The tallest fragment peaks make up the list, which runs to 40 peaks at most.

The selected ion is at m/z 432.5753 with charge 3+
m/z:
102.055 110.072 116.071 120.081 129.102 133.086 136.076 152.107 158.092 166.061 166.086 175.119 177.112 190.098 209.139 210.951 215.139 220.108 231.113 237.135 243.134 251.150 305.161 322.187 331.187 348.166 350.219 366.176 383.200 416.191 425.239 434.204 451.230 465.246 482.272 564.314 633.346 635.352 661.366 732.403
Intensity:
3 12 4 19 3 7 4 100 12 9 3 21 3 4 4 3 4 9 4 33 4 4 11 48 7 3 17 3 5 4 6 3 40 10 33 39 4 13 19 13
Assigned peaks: 175.119 is y(1) | 322.187 is y(2) | 451.230 is y(3) | 564.314 is y(4) | 635.352 is y(5) | 237.135 is b(2) | 350.219 is b(3) | 465.246 is b(4) | 661.366 is b(5) | 331.187 is b(5)++ | 732.403 is b(6) | 158.092 is y(1)-NH3 | 305.161 is y(2)-NH3 | 434.204 is y(3)-NH3 | 209.139 is a(2) | 215.139 is LE-CO internal | 243.134 is LE internal | 251.150 is HL internal | 366.176 is HLD internal | 425.239 is LDK(cr) internal | 102.055 is Imm-E | 110.072 is Imm-H | 120.081 is Imm-F
Leading candidate: VHLDK(cr)ALEFR
Estimated probability: 99%
PTMs: crotonylation on K5
Molecular formula: C60H94N16O16
Error: +0.5 ppm
Explained intensity: 63%
Bond coverage: 8 of 9
Source protein: Chromosome partition protein MukB (mukB, Q8XDG0)
Protein's organism: Escherichia coli
Neutral mass: 1294.704 Da
Residues the ladder does not order: V1-H2

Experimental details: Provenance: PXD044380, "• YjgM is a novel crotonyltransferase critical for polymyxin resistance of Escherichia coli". The origin of the sample is Escherichia coli. Sample details: material: whole-cell protein; genotype: wild type; extract: crotonyl-lysine peptide enrichment. For digestion, trypsin was used. Instrument: Q Exactive (fragmentation by HCD).